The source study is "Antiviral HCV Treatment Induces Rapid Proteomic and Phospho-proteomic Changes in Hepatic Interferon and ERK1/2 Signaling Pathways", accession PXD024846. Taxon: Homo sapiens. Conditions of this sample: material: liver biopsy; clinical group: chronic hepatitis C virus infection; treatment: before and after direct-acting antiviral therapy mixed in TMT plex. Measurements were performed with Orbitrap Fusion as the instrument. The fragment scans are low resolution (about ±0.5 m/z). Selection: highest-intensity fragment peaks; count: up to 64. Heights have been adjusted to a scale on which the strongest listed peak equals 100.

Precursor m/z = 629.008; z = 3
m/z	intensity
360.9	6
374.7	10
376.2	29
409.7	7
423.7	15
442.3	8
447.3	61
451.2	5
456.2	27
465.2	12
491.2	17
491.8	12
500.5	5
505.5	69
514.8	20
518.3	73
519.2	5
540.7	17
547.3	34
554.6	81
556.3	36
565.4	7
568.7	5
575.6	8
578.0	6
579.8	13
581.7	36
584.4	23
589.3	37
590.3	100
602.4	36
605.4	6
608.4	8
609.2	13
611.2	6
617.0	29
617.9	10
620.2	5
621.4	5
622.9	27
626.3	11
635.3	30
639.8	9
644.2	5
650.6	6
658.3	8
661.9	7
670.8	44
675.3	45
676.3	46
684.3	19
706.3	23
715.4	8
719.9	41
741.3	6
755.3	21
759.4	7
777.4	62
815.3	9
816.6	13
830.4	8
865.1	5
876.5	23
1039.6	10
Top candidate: [TMT6plex]-RVS[Phospho]GHYVTSAAAK[TMT6plex], probability 99%
Modified residues: a TMT 6/10/11-plex tag on the N-terminus, phosphorylation on S3 and a TMT 6/10/11-plex tag on K13
Calculated monoisotopic mass: 1884.0024 Da
Cleavages seen: 8 of 12
From protein: Cordon-bleu protein-like 1 (COBLL1, Q53SF7)
Location: 874-886
Taxon: Homo sapiens
Observed mass: 1884.002 Da
Residues the ladder does not order: R1-H5
Annotation: 376.2 -> y1 +K[TMT6plex], 447.3 -> y2 +A, 518.3 -> y3 +A, 589.3 -> y4 +A, 676.3 -> y5 +S, 777.4 -> y6 +T, 876.5 -> y7 +V, 1039.6 -> y8 +Y, 423.7 -> b5++, 505.5 -> b6++ +Y, 554.6 -> b7++ +V, 605.4 -> b8++ +T, 684.3 -> b10++ +SA, 719.9 -> b11++ +A, 755.3 -> b12++ +A, 658.3 -> y5-H2O, 759.4 -> y6-H2O, 579.8 -> y9-H2O++, 608.4 -> y10-H2O++, 741.3 -> y12-H2O++, 611.2 -> b4-H3PO4, 374.7 -> b5-H3PO4++, 456.2 -> b6-H3PO4++, 556.3 -> b8-H3PO4++, 639.8 -> b9-H2O++, 675.3 -> b10-H2O++, 670.8 -> b11-H3PO4++, 706.3 -> b12-H3PO4++, 635.3 -> b3-NH3 or b10-H3PO4++, 622.9 -> precursor-H2O+++, 519.2 -> y3 M+1